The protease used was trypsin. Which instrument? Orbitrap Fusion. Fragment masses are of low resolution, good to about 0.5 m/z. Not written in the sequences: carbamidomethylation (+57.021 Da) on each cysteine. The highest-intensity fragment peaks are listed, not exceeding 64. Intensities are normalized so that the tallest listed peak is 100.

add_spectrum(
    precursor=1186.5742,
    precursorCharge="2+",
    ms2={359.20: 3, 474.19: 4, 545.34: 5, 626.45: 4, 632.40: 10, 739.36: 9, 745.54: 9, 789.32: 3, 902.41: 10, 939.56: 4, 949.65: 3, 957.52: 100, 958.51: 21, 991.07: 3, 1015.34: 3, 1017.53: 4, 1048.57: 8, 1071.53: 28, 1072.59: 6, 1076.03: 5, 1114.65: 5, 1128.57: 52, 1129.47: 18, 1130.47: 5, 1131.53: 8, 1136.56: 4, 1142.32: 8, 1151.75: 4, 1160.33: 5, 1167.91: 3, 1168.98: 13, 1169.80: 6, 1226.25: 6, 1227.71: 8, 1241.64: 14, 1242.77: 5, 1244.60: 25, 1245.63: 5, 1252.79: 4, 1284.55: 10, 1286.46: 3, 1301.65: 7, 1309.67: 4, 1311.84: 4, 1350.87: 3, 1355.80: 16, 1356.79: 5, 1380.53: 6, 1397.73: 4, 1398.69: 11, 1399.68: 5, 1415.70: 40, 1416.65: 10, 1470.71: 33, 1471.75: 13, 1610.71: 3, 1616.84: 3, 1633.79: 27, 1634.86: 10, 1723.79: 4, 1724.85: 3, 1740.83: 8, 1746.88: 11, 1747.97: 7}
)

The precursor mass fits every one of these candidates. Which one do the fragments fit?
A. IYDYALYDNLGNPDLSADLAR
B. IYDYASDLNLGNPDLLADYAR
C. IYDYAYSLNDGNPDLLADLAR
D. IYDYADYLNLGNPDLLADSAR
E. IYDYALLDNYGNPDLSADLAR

Pick A, IYDYALYDNLGNPDLSADLAR. Matched fragment ions of the b and y series: 25 for A, 6 for B, 9 for C, 18 for D and 19 for E.

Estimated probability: 99%
Identified fragments:
ion	m/z
y3	359.20
y4	474.19
y5	545.34
y6	632.40
b6	739.36
y7	745.54
b7	902.41
y9-H2O	939.56
y9	957.52
y9 M+1	958.51
y18++	991.07
b8	1017.53
y19++	1048.57
y10	1071.53
y10 M+1	1072.59
y11	1128.57
y11 M+1	1129.47
b9	1131.53
b10-NH3	1227.71
y12	1241.64
y12 M+1	1242.77
b10	1244.60
b10 M+1	1245.63
b11-NH3	1284.55
b11	1301.65
y13	1355.80
y13 M+1	1356.79
b12-H2O	1397.73
b12-NH3	1398.69
b12-NH3 M+1	1399.68
b12	1415.70
b12 M+1	1416.65
y14	1470.71
y14 M+1	1471.75
b14-NH3	1610.71
y15-NH3	1616.84
y15	1633.79
y15 M+1	1634.86
b15-NH3	1723.79
b15-NH3 M+1	1724.85
b15	1740.83
y16	1746.88
y16 M+1	1747.97